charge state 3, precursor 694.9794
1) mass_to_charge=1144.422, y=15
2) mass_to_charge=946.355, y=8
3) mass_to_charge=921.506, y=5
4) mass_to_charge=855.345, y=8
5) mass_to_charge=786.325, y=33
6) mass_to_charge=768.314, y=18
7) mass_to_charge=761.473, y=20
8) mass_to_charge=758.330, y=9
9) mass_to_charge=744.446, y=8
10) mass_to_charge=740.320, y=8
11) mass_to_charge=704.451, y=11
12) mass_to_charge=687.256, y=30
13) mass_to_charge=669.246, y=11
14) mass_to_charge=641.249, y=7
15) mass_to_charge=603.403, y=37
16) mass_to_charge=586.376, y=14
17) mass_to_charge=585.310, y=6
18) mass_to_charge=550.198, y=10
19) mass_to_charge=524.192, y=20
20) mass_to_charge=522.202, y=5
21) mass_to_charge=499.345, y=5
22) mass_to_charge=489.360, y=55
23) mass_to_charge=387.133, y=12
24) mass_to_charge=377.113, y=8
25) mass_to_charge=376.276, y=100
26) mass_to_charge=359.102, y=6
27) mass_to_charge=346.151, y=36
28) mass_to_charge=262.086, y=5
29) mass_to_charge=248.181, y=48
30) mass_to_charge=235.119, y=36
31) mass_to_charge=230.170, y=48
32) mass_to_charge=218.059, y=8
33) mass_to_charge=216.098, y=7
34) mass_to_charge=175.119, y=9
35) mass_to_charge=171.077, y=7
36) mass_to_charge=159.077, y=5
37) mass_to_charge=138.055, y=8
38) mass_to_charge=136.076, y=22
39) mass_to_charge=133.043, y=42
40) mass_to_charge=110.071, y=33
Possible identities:
* HPEC(+57.02)YVC(+57.02)TDC(+57.02)GTNLK(+229.16) - 0.99
Molecular formula: C83[13C]4H136N23[15N]O29S3
Calculated mass: 2081.9172 Da
Mass error: -0.4 ppm
Share of listed intensity explained: 86%
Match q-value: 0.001
Protein's organism: Homo sapiens
Order not fixed by the main ion series: H1-P2, E3-C4, T8-D9
Assignments: 376.276: y1 | 489.360: y2 | 603.403: y3 | 704.451: y4 | 761.473: y5 | 921.506: y6 | 235.119: b2 | 524.192: b4 | 687.256: b5 | 786.325: b6 | 946.355: b7 | 586.376: y3-NH3 | 744.446: y5-NH3 | 346.151: b3-H2O | 669.246: b5-H2O | 768.314: b6-H2O | 1144.422: b9-H2O | 758.330: a6 | 159.077: int. GT | 216.098: int. TN | 218.059: int. C(+57.02)G | 262.086: int. C(+57.02)T | 359.102: int. C(+57.02)TD-H2O | 377.113: int. C(+57.02)TD | 387.133: int. PEC(+57.02) | 550.198: int. PEC(+57.02)Y | 110.071: immonium H | 133.043: immonium C(cam) | 136.076: immonium Y | 230.170: tag ion

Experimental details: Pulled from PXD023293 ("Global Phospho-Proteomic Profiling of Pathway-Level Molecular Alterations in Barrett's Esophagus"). Sample source (organism): Homo sapiens. Recorded for this sample: material: esophageal biopsy; multiplexed: Barrett's esophagus, paired adjacent normal and non-Barrett's control biopsies. The proteins had been digested by trypsin. Instrument used: Q Exactive HF-X. Charge deconvolution was applied to those fragments whose charge was readable.